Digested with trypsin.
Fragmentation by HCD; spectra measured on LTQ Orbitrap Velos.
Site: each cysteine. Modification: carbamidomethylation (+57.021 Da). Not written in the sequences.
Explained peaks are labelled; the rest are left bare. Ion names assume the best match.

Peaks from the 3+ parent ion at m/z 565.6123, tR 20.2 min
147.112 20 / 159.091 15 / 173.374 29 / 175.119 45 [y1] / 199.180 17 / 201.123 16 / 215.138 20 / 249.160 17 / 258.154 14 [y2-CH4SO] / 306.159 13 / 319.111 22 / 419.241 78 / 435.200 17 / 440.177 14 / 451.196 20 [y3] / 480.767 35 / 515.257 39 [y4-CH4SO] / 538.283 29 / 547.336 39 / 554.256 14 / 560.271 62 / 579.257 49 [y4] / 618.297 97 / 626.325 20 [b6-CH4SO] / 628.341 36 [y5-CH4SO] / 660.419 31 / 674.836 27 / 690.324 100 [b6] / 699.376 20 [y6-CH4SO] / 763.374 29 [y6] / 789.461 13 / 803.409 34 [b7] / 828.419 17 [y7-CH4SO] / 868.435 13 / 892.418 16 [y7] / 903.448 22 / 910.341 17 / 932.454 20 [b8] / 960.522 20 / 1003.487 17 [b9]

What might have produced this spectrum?
RM[+15.9949]GLSEIEAIQEM[+15.9949]R
Assignment confidence: high
Other contenders: nothing close